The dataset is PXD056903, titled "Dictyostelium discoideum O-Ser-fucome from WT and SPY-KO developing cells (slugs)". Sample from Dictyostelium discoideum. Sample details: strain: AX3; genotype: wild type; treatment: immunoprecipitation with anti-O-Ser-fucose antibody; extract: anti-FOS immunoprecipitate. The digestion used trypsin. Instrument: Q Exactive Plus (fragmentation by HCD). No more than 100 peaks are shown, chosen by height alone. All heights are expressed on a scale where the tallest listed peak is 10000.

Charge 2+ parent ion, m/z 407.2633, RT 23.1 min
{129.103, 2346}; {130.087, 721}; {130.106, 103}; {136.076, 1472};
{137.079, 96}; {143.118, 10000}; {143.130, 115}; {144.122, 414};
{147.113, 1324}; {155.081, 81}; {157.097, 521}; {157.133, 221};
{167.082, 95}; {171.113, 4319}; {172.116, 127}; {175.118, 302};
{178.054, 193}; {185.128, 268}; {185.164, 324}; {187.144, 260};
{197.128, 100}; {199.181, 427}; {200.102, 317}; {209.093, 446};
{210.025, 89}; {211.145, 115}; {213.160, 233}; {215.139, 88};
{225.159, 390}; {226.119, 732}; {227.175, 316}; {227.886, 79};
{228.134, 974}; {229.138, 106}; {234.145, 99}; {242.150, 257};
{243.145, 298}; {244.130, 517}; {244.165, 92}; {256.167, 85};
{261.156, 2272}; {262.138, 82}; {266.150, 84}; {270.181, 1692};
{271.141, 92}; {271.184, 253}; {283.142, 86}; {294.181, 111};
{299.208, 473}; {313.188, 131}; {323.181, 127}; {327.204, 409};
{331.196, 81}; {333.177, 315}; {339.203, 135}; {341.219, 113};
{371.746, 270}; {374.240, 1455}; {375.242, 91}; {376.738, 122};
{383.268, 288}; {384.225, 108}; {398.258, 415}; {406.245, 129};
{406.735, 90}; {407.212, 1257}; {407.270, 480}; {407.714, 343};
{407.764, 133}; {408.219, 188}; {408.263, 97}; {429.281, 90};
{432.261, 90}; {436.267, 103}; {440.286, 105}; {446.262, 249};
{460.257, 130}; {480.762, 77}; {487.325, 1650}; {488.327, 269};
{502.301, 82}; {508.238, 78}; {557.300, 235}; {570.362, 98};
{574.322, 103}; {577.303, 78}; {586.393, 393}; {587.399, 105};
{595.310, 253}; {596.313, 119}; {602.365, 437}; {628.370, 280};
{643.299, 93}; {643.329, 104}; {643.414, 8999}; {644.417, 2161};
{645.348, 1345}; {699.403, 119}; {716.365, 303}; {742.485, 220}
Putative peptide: AVGVIINK
Estimated confidence: confident
Alternative assignments: none
Mods: none
Molecular formula: C37H68N10O10
Share of listed intensity explained: 76%
Protein: Large ribosomal subunit protein eL21 (rpl21, Q54X53)
Organism: Dictyostelium discoideum
Ions assigned:
ion	m/z
y1-H2O	129.10
y1-NH3	130.09
y1-H2O isotope	130.11
a2	143.12
a2 isotope	144.12
y1	147.11
int VG	157.10
b2	171.11
b2 isotope	172.12
int VI-CO	185.16
int II-CO	199.18
int VI	213.16
int II	227.18
b3	228.13
b3 isotope	229.14
y2-H2O	243.15
y2-NH3	244.13
y4++	244.17
int VGV	256.17
y2	261.16
int GVI	270.18
int GVI isotope	271.18
a4	299.21
b4	327.20
int IIN	341.22
y7++	371.75
y3	374.24
y3 isotope	375.24
int GVII	383.27
precursor-H2O++	398.26
b5	440.29
y4	487.33
y4 isotope	488.33
y5	586.39
y5 isotope	587.40
y6	643.41
y6 isotope	644.42
y7	742.49